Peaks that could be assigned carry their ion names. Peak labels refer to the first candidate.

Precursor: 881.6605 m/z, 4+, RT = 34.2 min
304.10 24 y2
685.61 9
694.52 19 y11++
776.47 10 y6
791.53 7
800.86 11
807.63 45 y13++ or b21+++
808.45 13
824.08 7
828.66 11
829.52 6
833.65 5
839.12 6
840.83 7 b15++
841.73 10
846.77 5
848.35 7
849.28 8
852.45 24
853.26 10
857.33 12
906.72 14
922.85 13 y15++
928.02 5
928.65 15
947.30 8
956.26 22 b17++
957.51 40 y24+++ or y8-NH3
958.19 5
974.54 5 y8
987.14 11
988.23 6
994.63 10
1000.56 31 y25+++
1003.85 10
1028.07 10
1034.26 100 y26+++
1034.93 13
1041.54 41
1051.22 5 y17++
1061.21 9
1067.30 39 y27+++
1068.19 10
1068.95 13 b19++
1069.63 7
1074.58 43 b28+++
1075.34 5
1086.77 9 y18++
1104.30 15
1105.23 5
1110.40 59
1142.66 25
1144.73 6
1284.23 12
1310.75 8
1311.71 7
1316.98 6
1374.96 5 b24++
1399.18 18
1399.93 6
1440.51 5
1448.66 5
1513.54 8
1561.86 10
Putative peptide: VPEVTESHTTRDAEQTEPEQREPTPYPDER [firm]
Modifications: none
Formula: C147H227N43O58
Error: -0.2 ppm
Intensity explained: 45%
Bonds covered: 11 of 29
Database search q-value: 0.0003
Stretches of unproven order: V1-E3, E6-D12, E14-Q15, T16-E17, P18-E19, Q20-E22, P23-T24, P25-D28, E29-R30

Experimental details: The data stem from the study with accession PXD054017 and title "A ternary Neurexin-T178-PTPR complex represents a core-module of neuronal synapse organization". Organisms in this study: Mus musculus and Rattus norvegicus. Experimental condition: material: brain membrane fraction; treatment: affinity purification with anti-GBRG2; method: Orbitrap Elite, CID top10. The proteins had been digested by trypsin. MS2 resolution: low (0.5 m/z tolerance).